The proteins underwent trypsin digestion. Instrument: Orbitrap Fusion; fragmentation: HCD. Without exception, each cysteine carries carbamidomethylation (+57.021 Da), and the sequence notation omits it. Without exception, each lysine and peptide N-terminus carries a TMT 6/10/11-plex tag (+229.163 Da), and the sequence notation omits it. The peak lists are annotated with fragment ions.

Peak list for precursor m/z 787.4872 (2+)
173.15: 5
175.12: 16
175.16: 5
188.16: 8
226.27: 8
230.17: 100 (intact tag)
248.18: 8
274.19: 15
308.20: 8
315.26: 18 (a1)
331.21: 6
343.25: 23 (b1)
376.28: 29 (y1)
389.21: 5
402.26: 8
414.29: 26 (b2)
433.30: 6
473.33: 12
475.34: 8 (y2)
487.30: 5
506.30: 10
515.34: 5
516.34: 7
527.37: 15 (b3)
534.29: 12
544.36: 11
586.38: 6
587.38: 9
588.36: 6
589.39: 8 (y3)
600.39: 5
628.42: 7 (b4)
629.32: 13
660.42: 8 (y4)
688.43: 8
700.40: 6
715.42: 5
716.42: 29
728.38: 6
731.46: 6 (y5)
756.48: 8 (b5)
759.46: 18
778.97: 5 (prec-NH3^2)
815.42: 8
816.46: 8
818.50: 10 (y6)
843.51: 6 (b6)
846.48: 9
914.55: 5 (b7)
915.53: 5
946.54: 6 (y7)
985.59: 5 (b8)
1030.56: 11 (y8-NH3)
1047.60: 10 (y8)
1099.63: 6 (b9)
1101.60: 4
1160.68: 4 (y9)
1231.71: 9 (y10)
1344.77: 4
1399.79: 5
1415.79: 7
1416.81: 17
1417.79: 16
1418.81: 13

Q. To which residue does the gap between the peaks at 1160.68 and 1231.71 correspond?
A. Here the gap is 71.03, a match for alanine (A) with its residue mass of 71.04.

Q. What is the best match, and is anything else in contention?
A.
  IALTQSAANVK (0.99)